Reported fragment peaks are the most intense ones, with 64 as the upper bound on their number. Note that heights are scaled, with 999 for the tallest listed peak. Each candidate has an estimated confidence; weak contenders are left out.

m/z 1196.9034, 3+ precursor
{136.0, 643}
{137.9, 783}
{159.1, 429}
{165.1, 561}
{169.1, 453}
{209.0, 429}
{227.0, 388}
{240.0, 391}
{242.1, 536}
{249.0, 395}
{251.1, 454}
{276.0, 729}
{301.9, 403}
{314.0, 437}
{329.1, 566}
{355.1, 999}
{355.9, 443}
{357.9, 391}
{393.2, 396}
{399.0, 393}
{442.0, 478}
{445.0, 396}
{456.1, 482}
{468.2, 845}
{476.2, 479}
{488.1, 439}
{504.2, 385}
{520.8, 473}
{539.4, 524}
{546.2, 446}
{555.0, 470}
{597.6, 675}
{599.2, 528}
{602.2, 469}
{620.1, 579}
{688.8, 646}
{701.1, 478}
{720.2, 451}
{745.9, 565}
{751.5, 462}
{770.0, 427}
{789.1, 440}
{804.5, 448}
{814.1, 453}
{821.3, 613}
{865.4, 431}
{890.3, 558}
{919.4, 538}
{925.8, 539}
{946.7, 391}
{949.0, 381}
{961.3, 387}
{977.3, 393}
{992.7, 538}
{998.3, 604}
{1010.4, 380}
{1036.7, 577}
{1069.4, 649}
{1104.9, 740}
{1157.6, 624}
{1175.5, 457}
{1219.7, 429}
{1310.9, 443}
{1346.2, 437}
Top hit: unidentified
Measured neutral mass: 3587.688 Da

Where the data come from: Taxon: Mus musculus. Spectrometer: Orbitrap Fusion Lumos. Low-resolution MS/MS; allow 0.5 m/z on fragment masses.